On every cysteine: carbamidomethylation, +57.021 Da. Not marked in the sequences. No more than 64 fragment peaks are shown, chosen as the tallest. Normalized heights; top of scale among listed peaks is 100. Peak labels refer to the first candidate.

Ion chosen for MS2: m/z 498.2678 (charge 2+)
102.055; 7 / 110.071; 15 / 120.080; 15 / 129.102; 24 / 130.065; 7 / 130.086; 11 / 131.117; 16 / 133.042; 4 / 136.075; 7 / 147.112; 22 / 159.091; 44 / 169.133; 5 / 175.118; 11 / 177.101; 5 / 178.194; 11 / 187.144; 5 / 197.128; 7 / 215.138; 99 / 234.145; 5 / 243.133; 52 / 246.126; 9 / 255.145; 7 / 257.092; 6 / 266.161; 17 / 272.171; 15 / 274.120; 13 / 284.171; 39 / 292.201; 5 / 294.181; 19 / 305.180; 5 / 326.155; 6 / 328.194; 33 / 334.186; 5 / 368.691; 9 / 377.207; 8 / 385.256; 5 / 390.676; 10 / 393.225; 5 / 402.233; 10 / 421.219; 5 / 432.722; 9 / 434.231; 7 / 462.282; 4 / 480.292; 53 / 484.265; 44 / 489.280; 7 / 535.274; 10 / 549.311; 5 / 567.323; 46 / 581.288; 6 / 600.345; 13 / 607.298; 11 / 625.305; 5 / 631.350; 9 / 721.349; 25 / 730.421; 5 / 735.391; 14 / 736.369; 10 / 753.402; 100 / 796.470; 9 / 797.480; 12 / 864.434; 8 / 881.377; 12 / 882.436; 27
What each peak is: 102.055 [immonium E] | 110.071 [immonium H] | 129.102 [y1-H2O] | 130.086 [y1-NH3] | 147.112 [y1] | 159.091 [immonium W] | 169.133 [int. PV-CO] | 197.128 [int. PV] | 215.138 [a2] | 243.133 [b2] | 266.161 [y2-H2O] | 274.120 [int. WS] | 284.171 [y2] | 334.186 [int. PVH] | 368.691 [y6-NH3++] | 377.207 [y6++] | 421.219 [int. SPVH] | 432.722 [y7-H2O++] | 462.282 [y4-H2O] | 480.292 [y4] | 549.311 [y5-H2O] | 567.323 [y5] | 735.391 [y6-H2O] | 736.369 [y6-NH3] | 753.402 [y6] | 864.434 [y7-H2O] | 882.436 [y7]
Proposed sequence: LEWSPVHK
How sure: very high, 99%
Modified residues: none
Error: -2.6 ppm
Precursor neutral mass: 994.521 Da

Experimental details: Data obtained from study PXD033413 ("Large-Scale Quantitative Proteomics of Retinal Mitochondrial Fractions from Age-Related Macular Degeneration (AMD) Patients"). Sample origin: Homo sapiens. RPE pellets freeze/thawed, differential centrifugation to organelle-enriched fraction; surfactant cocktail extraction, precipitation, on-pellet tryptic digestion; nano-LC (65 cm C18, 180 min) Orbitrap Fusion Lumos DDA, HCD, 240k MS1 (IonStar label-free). Protease used: trypsin. These spectra were measured on Orbitrap Fusion Lumos.